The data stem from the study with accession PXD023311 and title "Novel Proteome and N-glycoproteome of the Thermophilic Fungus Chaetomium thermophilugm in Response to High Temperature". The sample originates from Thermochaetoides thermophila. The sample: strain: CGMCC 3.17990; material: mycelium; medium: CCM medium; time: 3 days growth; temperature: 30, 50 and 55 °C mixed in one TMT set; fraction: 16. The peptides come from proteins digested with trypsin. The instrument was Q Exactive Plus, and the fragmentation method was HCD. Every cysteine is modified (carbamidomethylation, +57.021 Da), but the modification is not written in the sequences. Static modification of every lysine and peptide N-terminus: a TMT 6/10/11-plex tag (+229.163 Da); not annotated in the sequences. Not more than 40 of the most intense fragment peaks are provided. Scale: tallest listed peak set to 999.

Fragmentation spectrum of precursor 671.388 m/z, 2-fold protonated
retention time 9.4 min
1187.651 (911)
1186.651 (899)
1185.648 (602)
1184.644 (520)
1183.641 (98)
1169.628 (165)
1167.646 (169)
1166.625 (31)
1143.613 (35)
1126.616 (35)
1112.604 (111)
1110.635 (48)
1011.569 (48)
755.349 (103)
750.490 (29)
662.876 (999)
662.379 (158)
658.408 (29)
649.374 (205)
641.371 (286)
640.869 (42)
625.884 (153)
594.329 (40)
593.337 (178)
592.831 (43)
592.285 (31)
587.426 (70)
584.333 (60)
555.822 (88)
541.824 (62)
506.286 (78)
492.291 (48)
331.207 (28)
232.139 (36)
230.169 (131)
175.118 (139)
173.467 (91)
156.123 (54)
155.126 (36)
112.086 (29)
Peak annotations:
- y1, 175.118
- y2, 232.139
- y3, 331.207
- y5, 592.285
- y6, 755.349
- b1, 587.426
- b2, 750.490
- b4, 1011.569
- b4++, 506.286
- b5, 1110.635
- b5++, 555.822
- b6, 1167.646
- b6++, 584.333
- p-H2O++, 662.379
- p-NH3++, 662.876
- R-NH3 immonium, 112.086
- intact tag, 230.169
First choice: KYCTVGR
ID confidence: almost certain, 98%
Mods: only the fixed ones | Elemental formula: C53[13C]8H102N14[15N]2O15S | Theoretical neutral mass: 1340.7640 Da | Share of listed intensity explained: 32% | Bonds covered: 5 of 6 | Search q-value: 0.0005 | Protein's organism: Chaetomium thermophilum